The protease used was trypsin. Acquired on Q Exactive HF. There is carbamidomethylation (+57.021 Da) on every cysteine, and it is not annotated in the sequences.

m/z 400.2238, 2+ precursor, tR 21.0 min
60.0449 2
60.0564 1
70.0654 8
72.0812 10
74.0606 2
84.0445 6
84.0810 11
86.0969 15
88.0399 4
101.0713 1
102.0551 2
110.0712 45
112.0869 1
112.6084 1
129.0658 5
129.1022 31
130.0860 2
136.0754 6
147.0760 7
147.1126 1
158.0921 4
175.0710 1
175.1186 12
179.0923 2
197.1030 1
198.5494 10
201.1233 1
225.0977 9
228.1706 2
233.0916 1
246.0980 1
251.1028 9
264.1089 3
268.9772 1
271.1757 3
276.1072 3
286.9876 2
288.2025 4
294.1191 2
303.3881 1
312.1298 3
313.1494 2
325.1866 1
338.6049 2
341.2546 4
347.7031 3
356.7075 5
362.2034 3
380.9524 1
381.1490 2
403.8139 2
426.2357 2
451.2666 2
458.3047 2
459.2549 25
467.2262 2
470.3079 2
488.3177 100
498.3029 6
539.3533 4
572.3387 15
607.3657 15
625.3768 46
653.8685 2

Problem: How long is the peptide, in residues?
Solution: It contains 7 residues.

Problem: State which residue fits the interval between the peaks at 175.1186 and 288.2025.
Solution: The residue matching the gap of 113.0839 is leucine or isoleucine (L/I), residue mass 113.0841.

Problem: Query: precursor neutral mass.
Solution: 798.433 Da, the result of (m/z minus 1.00728) times 2.

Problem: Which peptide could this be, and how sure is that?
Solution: {"SSHSLLR": "99%"}

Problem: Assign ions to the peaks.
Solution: 60.0449 = a1, 86.0969 = imm(L/I), 110.0712 = imm(H), 112.0869 = imm(R-NH3), 147.0760 = a2, 158.0921 = y1-NH3, 175.0710 = b2, 175.1186 = y1, 197.1030 = internal SH-CO, 201.1233 = internal SL, 225.0977 = internal SH, 271.1757 = y2-NH3, 288.2025 = y2, 294.1191 = b3-H2O, 312.1298 = b3, 347.7031 = y6-H2O²⁺, 356.7075 = y6²⁺, 381.1490 = b4-H2O, 451.2666 = internal HSLL, 470.3079 = y4-H2O, 488.3177 = y4, 607.3657 = y5-H2O, 625.3768 = y5

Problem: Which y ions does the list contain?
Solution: y1, y2, y4, y5 and y6.

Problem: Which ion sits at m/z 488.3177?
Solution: The ion observed at m/z 488.3177 is y4. It represents the last 4 residues (SLLR), charge 1+.

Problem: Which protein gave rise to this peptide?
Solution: Cytochrome b-c1 complex subunit Rieske, mitochondrial (G4VNI0), residues 44 to 50.